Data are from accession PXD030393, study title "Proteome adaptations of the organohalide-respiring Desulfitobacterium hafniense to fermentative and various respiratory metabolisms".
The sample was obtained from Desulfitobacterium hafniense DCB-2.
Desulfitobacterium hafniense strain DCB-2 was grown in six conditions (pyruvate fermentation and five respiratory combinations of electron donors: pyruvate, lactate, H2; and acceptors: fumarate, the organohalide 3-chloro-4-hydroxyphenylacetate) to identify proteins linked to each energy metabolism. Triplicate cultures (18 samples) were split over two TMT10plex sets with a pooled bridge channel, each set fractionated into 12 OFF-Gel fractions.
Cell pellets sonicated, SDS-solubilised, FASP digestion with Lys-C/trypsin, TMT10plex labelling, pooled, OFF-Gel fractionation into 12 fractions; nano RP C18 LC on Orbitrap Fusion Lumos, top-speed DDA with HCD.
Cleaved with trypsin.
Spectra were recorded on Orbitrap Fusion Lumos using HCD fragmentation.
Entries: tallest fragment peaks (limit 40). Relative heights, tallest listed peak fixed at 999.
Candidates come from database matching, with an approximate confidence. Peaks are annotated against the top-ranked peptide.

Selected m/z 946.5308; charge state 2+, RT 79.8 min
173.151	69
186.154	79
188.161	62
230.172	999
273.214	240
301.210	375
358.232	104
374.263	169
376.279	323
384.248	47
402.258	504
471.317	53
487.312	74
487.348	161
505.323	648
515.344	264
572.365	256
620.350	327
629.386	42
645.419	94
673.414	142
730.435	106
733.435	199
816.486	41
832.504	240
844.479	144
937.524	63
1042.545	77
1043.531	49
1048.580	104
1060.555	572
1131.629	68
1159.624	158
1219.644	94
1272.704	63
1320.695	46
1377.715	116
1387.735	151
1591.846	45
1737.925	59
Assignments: intact tag 230.17, a1 273.21, b1 301.21, a2 374.26, y1 376.28, b2-H2O 384.25, b2 402.26, y2-H2O 487.31, a3 487.35, y2 505.32, b3 515.34, b4 572.37, y3 620.35, a5 645.42, b5 673.41, b6 730.44, y4 733.44, a7 816.49, y5 832.50, b7 844.48, parent-H2O(2+) 937.52, b9-H2O 1042.55, b9-NH3 1043.53, y7 1048.58, b9 1060.56, a10 1131.63, b10 1159.62, y9 1219.64, b11 1272.70, y10 1320.70, y11 1377.72, b12 1387.74, y13 1591.85
Sequence: [TMT6plex]-ATLGTGNTDVIDEK[TMT6plex]
Confidence in the match: 99%
Modified residues: a TMT 6/10/11-plex tag on the N-terminus and a TMT 6/10/11-plex tag on K14; Elemental formula: C75[13C]8H140N18[15N]2O29; Theoretical neutral mass: 1891.0304 Da; Protein match: Rhodanese domain protein (Dhaf_1513, B8FP40); Location: 113-126; Species: Desulfitobacterium hafniense; Order not shown by the fragments: T8-D9